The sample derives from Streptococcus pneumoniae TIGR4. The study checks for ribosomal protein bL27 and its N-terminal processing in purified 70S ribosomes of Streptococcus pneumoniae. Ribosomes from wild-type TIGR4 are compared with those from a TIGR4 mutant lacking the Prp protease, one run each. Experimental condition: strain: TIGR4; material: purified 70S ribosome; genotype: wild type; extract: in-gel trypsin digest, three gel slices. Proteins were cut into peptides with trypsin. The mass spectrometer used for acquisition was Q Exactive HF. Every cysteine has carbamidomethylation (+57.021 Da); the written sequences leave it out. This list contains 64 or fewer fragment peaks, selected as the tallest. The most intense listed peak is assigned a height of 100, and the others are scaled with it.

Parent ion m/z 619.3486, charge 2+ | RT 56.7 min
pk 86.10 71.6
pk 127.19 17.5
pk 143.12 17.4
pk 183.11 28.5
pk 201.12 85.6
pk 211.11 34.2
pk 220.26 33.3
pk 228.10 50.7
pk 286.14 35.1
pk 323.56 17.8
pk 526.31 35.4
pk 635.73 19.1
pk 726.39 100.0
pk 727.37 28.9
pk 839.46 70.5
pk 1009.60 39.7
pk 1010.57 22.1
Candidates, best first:
1. EVGLLAEHLTR [99%]
Error: +0.0 ppm; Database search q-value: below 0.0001; Protein's organism: Streptococcus pneumoniae
Explained peaks:
* 86.10 = imm. L/I
* 201.12 = a2
* 211.11 = b2-H2O
* 286.14 = b3
* 526.31 = y4
* 726.39 = y6